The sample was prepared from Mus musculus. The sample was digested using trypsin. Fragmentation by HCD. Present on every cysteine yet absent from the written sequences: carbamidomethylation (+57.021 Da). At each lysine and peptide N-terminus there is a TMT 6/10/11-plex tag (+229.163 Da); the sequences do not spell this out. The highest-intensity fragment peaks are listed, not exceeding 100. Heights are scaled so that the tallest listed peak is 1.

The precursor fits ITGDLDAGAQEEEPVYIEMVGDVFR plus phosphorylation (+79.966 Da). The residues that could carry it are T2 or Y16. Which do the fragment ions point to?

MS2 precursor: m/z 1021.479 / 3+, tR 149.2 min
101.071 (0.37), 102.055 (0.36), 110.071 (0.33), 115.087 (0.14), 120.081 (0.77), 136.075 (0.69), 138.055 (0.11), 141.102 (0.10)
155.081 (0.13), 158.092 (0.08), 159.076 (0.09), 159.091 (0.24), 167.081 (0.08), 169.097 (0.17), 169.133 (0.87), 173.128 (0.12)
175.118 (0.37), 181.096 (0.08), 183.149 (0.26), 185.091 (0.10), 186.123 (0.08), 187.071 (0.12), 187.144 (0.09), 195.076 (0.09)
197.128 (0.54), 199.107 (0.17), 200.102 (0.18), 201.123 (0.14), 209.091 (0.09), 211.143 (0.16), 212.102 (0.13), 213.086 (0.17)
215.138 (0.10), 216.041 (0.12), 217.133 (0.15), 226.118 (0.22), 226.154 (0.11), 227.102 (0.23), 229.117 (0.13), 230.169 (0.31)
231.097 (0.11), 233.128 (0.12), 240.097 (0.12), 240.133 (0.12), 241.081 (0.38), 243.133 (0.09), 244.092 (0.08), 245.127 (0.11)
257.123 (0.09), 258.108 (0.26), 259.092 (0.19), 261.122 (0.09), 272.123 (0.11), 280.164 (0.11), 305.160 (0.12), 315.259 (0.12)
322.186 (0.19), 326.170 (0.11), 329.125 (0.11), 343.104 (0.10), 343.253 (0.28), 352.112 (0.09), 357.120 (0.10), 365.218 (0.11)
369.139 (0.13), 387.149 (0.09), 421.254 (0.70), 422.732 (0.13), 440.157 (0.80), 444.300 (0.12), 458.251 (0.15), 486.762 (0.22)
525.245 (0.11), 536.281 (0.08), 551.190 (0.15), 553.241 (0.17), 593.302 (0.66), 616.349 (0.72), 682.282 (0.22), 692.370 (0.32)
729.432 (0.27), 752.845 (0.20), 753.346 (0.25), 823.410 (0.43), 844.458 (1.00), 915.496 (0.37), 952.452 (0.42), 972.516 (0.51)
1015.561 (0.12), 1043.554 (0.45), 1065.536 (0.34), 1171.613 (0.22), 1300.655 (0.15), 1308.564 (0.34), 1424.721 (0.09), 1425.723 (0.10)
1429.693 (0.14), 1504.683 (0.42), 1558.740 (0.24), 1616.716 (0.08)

With the modification at Y16, the peptide reads ITGDLDAGAQEEEPVY[+79.9663]IEMVGDVFR. The evidence from b4 at 616.349, b6 at 844.458 and b8 at 972.516 fits Y16 and not T2.

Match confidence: 0.99
Marked peaks: b6 = 844.458; internal-PV-CO = 169.133; internal-PVY[+79.9663] = 440.157; immonium F = 120.081; b4 = 616.349; y3 = 421.254; immonium Y = 136.075; y5 = 593.302; internal-PV = 197.128; b8 = 972.516; b9 = 1043.554; y7 = 823.410; y12 = 1504.683; y8 = 952.452; internal-EE-H2O = 241.081; immonium Q = 101.071; b7 = 915.496; y1 = 175.118; immonium E = 102.055; y9 = 1065.536; y10 = 1308.564; y6 = 692.370; cleaved tag = 230.169; b1 = 343.253; b5 = 729.432; internal-QE = 258.108; y12 2+ isotope = 753.346; b13 = 1558.740; internal-EP = 227.102; b10 = 1171.613; internal-PVY[+79.9663]IE = 682.282; y12 2+ = 752.845; internal-EE = 259.092; y2 = 322.186; internal-AQ = 200.102; internal-PVY[+79.9663]I = 553.241; internal-EP-CO = 199.107; b11 = 1300.655; internal-DL-CO = 201.123; b12 = 1429.693; internal-DL = 229.117; internal-QEE-H2O = 369.139; b2 = 444.300; internal-DA = 187.071; a1 = 315.259; y2-NH3 = 305.160; immonium Y(ph) = 216.041; a9 = 1015.561; internal-QE-H2O = 240.097; internal-VGD = 272.123; internal-EE-CO = 231.097; internal-EPV = 326.170; internal-Y[+79.9663]I-CO = 329.125; internal-VY[+79.9663] = 343.104; internal-IE-CO = 215.138; internal-Y[+79.9663]I = 357.120; internal-QEE = 387.149; internal-GAQ = 257.123; internal-EP-H2O = 209.091; internal-IE = 243.133; internal-TG = 159.076; y4 = 536.281; internal-DAG = 244.092; y1-NH3 = 158.092